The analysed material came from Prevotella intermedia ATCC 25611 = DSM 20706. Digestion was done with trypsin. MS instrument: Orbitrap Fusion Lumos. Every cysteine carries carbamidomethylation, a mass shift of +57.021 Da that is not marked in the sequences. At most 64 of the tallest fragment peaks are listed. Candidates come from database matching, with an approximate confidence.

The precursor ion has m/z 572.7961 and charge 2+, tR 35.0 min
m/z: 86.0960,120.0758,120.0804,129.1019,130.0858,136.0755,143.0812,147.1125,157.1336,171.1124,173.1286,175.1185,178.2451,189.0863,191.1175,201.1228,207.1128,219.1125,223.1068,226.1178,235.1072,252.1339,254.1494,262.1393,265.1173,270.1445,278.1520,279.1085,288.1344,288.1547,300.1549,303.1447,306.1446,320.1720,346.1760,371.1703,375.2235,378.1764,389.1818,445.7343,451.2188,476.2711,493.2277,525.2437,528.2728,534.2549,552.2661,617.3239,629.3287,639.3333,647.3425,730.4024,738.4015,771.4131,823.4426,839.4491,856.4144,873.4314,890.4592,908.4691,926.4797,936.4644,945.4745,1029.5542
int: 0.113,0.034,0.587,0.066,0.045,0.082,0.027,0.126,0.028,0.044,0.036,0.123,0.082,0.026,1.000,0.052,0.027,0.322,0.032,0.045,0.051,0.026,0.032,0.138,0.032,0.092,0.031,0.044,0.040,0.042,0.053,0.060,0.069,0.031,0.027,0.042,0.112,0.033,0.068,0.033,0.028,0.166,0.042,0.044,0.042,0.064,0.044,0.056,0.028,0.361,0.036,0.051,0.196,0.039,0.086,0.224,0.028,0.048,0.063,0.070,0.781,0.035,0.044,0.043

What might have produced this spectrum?
AFSTVYTIDK (very high)

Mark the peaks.
147.1125 y1, 262.1393 y2, 375.2235 y3, 476.2711 y4, 639.3333 y5, 320.1720 y5^2, 738.4015 y6, 839.4491 y7, 926.4797 y8, 219.1125 b2, 306.1446 b3, 129.1019 y1-H2O, 130.0858 y1-NH3, 908.4691 y8-H2O, 528.2728 y9-H2O^2, 288.1344 b3-H2O, 389.1818 b4-H2O, 191.1175 a2, 278.1520 a3, 173.1286 TV-CO internal, 189.0863 ST internal, 201.1228 TV internal, 207.1128 FS-CO internal, 235.1072 FS internal, 265.1173 YT internal, 270.1445 STV-H2O internal, 288.1547 STV internal, 451.2188 STVY internal, 493.2277 YTID internal, 86.0960 imm(L/I), 120.0804 imm(F), 136.0755 imm(Y)

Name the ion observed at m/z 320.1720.
Ion y5^2 is the peak at m/z 320.1720: the last 5 residues (YTIDK), charge 2+.

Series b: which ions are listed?
b2 and b3.

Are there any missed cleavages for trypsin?
No.

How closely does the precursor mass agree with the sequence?
From the calculated m/z, 572.7979, an error of -3.1 ppm follows.